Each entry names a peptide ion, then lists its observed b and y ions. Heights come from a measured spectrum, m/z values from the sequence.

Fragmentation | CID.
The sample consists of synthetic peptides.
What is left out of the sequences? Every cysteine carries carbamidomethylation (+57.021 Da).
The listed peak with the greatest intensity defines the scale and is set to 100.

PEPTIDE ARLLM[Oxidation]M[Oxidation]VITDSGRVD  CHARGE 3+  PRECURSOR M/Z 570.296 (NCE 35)
233.113 3 [y2];
374.696 4 [b6^2];
375.175 12 [y7^2];
389.214 4 [y3];
424.230 63 [b7^2];
431.717 6 [y8^2];
446.236 26 [y4];
454.314 6 [b4];
481.251 100 [y9^2];
531.296 40 [b9^2];
533.268 21 [y5];
554.769 8 [y10^2];
588.809 8 [b10^2];
601.349 3 [b5];
632.325 37 [b11^2];
648.295 26 [y6];
660.836 3 [b12^2];
684.828 3 [y12^2];
738.887 13 [b13^2];
741.371 5 [y13^2];
748.384 4 [b6];
749.342 71 [y7];
788.421 42 [b14^2];
847.453 18 [b7];
862.427 10 [y8];
960.537 10 [b8];
961.495 6 [y9]

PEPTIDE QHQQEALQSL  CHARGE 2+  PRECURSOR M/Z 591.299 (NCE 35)
219.134 31 [y2];
266.125 3 [b2];
347.193 28 [y3];
361.664 3 [b6^2];
394.183 2 [b3];
418.206 22 [b7^2];
460.277 21 [y4];
482.236 68 [b8^2];
522.242 6 [b4];
525.752 100 [b9^2];
527.270 4 [y9^2];
531.314 11 [y5];
651.284 15 [b5];
660.356 5 [y6];
722.322 31 [b6];
788.415 2 [y7];
835.406 57 [b7];
916.473 3 [y8];
963.464 58 [b8]

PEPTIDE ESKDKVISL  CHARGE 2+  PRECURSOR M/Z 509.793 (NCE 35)
219.134 75 [y2];
401.755 25 [y7^2];
444.245 50 [b8^2];
445.271 100 [y8^2];
674.408 25 [y6];
800.451 25 [b7]

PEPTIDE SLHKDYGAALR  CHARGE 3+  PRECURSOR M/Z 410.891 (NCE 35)
175.119 1 [y1];
201.123 4 [b2];
288.203 4 [y2];
291.156 2 [b5^2];
325.685 2 [y6^2];
338.182 3 [b3];
359.240 18 [y3];
372.687 8 [b6^2];
401.198 5 [b7^2];
430.277 7 [y4];
436.717 5 [b8^2];
447.246 9 [y8^2];
472.235 2 [b9^2];
487.299 11 [y5];
515.775 100 [y9^2];
581.304 2 [b5];
650.362 3 [y6];
765.389 4 [y7]

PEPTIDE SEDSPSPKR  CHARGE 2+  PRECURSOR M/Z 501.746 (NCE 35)
175.119 9 [y1];
217.082 28 [b2];
244.153 6 [y4^2];
292.679 7 [y5^2];
303.214 4 [y2];
332.109 23 [b3];
336.195 54 [y6^2];
393.709 68 [y7^2];
400.267 17 [y3];
414.690 3 [b8^2];
419.141 21 [b4];
458.230 13 [y8^2];
487.299 29 [y4];
516.194 2 [b5];
584.352 100 [y5];
603.226 5 [b6];
671.383 44 [y6];
700.278 2 [b7];
786.410 48 [y7];
828.373 6 [b8]

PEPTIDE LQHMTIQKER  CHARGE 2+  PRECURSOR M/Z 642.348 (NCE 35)
242.150 3 [b2];
304.162 3 [y2];
362.694 1 [b6^2];
379.209 17 [b3];
432.257 8 [y3];
453.247 6 [y7^2];
510.249 8 [b4];
521.777 100 [y8^2];
555.292 1 [b9^2];
560.315 16 [y4];
585.806 17 [y9^2];
611.297 31 [b5];
673.399 15 [y5];
724.381 6 [b6];
774.447 40 [y6];
852.440 4 [b7];
905.487 39 [y7];
980.535 3 [b8];
1042.546 34 [y8];
1109.577 4 [b9]